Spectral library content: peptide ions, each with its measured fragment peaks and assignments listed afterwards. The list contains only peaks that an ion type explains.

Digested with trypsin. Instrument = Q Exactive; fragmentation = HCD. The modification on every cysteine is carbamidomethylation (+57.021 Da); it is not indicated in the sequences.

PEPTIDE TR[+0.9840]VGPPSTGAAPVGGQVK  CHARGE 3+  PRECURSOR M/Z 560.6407
101.071	4	immonium Q
129.065	3	GA internal
129.102	5	y1-H2O
130.086	4	y1-NH3
147.113	5	y1
155.081	6	GP internal
159.076	5	TG internal
169.098	4	AP internal
169.133	17	PV-CO internal
197.128	6	PV internal
216.135	8	y4++
230.113	5	TGA internal
241.129	4	b2-H2O
242.113	9	b2-NH3
243.108	10	GGQ internal
246.182	4	y2
254.151	4	VGP internal
256.646	5	b5++
259.140	12	b2
282.145	4	PPS internal
305.171	7	b6++
339.684	5	b7-H2O++
342.178	7	VGGQ internal
342.706	38	y7++
348.685	4	b7++
358.209	8	b3
390.206	8	b8-H2O++
415.228	11	b4
418.716	34	b9-H2O++
439.229	16	PVGGQ internal
488.284	39	y5
495.258	3	b5-NH3
512.283	9	b5
538.299	11	PVGGQV internal
587.350	21	y6
667.369	4	y7-NH3
678.354	6	b7-H2O
684.405	100	y7
755.443	15	y8
826.473	5	y9
837.413	4	b9-NH3
854.432	6	b9
883.495	10	y10
Reliability: probable, 90%

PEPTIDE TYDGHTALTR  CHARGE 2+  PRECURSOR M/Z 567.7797
110.072	14	immonium H
136.076	13	immonium Y
158.093	3	y1-NH3
167.093	3	GH-CO internal
175.119	14	y1
195.088	5	GH internal
237.123	100	a2
259.140	3	y2-NH3
265.118	11	b2
276.167	6	y2
279.098	4	YD internal
310.115	4	DGH internal
340.695	7	y6-H2O++
349.700	11	y6++
369.206	11	y7-H2O++
378.214	9	y7++
380.146	4	b3
389.252	8	y3
426.720	11	y8-H2O++
435.725	22	y8++
460.289	21	y4
508.250	5	y9-H2O++
517.252	14	y9++
543.327	4	y5-H2O
546.232	7	a5
556.211	3	b5-H2O
558.773	16	parent-H2O++
561.336	52	y5
574.225	5	b5
680.380	4	y6-H2O
698.397	14	y6
737.409	4	y7-H2O
755.415	40	y7
852.432	5	y8-H2O
853.415	4	y8-NH3
870.443	68	y8
1033.512	5	y9
Reliability: confident, 99%

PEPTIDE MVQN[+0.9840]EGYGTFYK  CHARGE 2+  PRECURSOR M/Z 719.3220
101.071	31	immonium Q
102.055	5	immonium E
104.053	20	immonium M
120.081	6	immonium F
129.102	14	y1-H2O
130.086	9	y1-NH3
136.076	17	immonium Y
147.113	16	y1
187.072	6	EG internal
203.121	100	a2
228.134	8	VQ internal
231.116	21	b2
310.176	17	y2
359.175	5	b3
457.248	9	y3
558.295	6	y4
595.260	33	y10-H2O++
597.301	4	y5-H2O
615.314	32	y5
778.376	11	y6
835.401	33	y7
880.348	5	b8
946.441	6	y8-H2O
964.441	19	y8
1061.450	7	y9-H2O
1079.466	43	y9
1189.507	5	y10-H2O
1190.504	32	y10-NH3
1207.519	11	y10
1306.600	4	y11
Reliability: confident, 99%

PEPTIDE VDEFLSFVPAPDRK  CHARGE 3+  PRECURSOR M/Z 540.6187
120.081	46	immonium F
129.102	5	y1-H2O
187.108	15	a2
215.103	11	b2
258.150	4	y4++
303.214	9	y2
330.181	7	FLS-H2O internal
342.195	14	y6++
344.146	7	b3
348.190	4	FLS internal
392.146	14	DEF internal
515.295	28	y4
586.327	9	y5
683.384	100	y6
782.453	5	y7
929.521	7	y8
Reliability: confident, 99%